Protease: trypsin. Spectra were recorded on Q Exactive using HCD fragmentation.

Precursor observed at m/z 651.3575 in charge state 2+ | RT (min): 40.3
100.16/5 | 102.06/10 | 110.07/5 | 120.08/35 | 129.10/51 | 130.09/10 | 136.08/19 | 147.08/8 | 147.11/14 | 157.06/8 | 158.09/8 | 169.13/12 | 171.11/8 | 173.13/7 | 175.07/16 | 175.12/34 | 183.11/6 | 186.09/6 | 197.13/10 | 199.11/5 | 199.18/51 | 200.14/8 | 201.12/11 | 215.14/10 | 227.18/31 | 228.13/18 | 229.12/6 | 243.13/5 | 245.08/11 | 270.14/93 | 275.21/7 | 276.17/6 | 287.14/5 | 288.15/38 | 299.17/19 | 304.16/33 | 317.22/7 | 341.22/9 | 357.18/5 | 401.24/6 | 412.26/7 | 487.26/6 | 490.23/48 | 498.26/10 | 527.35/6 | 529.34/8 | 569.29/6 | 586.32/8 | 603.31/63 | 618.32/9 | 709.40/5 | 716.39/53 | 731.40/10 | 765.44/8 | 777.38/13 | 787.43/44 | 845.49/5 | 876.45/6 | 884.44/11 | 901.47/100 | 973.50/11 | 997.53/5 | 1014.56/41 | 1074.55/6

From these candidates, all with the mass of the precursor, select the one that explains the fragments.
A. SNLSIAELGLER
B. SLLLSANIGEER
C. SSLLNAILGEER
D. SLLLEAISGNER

Option: C; peptide: SSLLNAILGEER. Count of matched b and y ions: 5 for A, 5 for B, 12 for C and 3 for D.

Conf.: firm, 99%
Annotation: imm. E (102.06) | a2 (147.08) | b2-18 (157.06) | y1-17 (158.09) | int LG (171.11) | int SL-28 (173.13) | b2 (175.07) | y1 (175.12) | int SL-18 (183.11) | int NA (186.09) | int LL-28 (199.18) | int LN-28 (200.14) | int SL (201.12) | int LL (227.18) | int LN (228.13) | b3-18 (270.14) | y2-17 (287.14) | b3 (288.15) | int LNA (299.17) | y2 (304.16) | int LLN (341.22) | b4 (401.24) | int LLNA (412.26) | y4 (490.23) | b5-17 (498.26) | b6-17 (569.29) | b6 (586.32) | y5 (603.31) | y6 (716.39) | y7 (787.43) | y8-17 (884.44) | y8 (901.47) | y9-17 (997.53) | y9 (1014.56)